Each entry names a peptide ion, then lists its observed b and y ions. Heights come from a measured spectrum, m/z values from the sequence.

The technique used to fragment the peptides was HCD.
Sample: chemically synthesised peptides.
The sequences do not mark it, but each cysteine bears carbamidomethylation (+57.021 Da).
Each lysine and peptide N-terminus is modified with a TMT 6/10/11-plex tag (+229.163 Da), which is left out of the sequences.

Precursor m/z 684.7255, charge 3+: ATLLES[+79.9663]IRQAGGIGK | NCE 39
301.207	37	b1
376.276	100	y1
402.255	26	b2
433.297	49	y2
508.314	11	y8++
515.339	34	b3
546.381	12	y3
564.856	47	y9++
603.403	18	y4
628.423	33	b4
660.424	37	y5
731.461	26	y6
757.466	11	b5
859.520	17	y7

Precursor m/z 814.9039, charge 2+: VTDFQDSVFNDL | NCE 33
132.102	4	y1
247.129	17	y2
329.239	16	b1
361.172	18	y3
430.286	8	b2
508.240	16	y4
545.313	71	b3
692.382	65	b4
820.440	45	b5
935.467	67	b6
1022.499	100	b7
1121.568	83	b8
1268.636	27	b9

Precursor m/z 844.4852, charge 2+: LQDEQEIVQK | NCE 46
343.254	66	b1
376.276	39	y1
471.313	35	b2
504.334	29	y2
586.340	100	b3
603.403	17	y3
715.382	43	b4
716.487	4	y4
843.441	42	b5
845.529	2	y5
972.484	50	b6
1085.568	6	b7
1184.636	2	b8